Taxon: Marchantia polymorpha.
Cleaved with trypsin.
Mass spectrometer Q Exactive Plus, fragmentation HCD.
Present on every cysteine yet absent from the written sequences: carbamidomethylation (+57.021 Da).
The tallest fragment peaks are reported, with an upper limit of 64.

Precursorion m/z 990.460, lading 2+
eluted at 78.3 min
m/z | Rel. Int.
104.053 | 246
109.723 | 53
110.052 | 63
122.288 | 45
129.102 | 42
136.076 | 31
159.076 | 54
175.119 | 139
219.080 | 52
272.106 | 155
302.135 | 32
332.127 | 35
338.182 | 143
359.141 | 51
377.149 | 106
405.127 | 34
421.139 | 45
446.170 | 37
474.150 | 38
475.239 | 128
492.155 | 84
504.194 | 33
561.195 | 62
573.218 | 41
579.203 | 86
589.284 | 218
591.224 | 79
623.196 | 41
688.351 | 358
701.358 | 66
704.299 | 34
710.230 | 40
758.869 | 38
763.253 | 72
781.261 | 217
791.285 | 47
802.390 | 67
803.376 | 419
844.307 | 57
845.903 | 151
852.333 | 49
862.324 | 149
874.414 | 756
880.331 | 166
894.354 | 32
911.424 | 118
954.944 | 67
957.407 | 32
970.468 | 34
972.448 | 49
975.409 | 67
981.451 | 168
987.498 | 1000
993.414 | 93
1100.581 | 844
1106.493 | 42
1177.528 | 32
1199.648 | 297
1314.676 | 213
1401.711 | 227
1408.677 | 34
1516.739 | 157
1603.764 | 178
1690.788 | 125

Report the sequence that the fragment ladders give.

In neutral form, the 2+ precursor at m/z 990.460 has a mass of 1978.905 Da.

y series | from C-terminus | start H2O + H+ (19.018):
y1 175.119: +156.101 = R
y2 338.182: +163.063 = Y
y3 475.239: +137.057 = H
y4 589.284: +114.045 = N
y5 688.351: +99.067 = V
y6 803.376: +115.025 = D
y7 874.414: +71.038 = A
y8 987.498: +113.084 = L/I
y9 1100.581: +113.083 = L/I
y10 1199.648: +99.067 = V
y11 1314.676: +115.028 = D
y12 1401.711: +87.035 = S
y13 1516.739: +115.028 = D
y14 1603.764: +87.025 = S
y15 1690.788: +87.024 = S
From: last y ion; to: whole peptide (MH+); difference: 289.12 = a gap of unknown composition

From the N-terminus, the b series, with one proton (1.007) as its origin:
b2 159.076: +158.069 = a gap consistent with A + S, or G + T
b4 377.149: +218.073 = a gap consistent with A + M(+15.99), or M + S
b6 579.203: +202.054 = a gap consistent with D + S
b8 781.261: +202.058 = a gap consistent with A + M, or D + S
b9 880.331: +99.070 = V
b10 993.414: +113.083 = L/I
b11 1106.493: +113.079 = L/I
b12 1177.528: +71.035 = A

Joining the ladders at b 159.076 and y 1690.788: 131.06 = M

Sequence with mass gaps: [158.069 Da]MSSDSDVLLADVNHYR. L stands for leucine or isoleucine, which have the same mass.

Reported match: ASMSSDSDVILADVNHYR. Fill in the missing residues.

Gap 158.069 -> AS (158.069)
Total: 1978.905 Da calculated, 1978.905 Da from the precursor.

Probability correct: 0.99
What each peak is: 987.50 y8, 1100.58 y9, 874.41 y7, 803.38 y6, 688.35 y5, 1199.65 y10, 104.05 Imm-M, 1401.71 y12, 589.28 y4, 781.26 b8, 1314.68 y11, 1603.76 y14, 981.45 precursor-18^2+, 880.33 b9, 1516.74 y13, 272.11 b3-18, 845.90 y15^2+, 862.32 b9-18, 338.18 y2, 175.12 y1, 475.24 y3, 1690.79 y15, 911.42 y16^2+, 377.15 b4, 993.41 b10, 579.20 b6, 763.25 b8-18, 954.94 y17^2+, 975.41 b10-18, 802.39 y14^2+, 701.36 y12^2+, 561.20 b6-18, 159.08 b2, 219.08 internal SM, 359.14 b4-18, 852.33 a9, 421.14 internal MSSD, 1106.49 b11, 758.87 y13^2+, 446.17 b5-18, 405.13 internal SDSD, 970.47 y8-17, 1177.53 b12, 302.14 internal SDV, 136.08 Imm-Y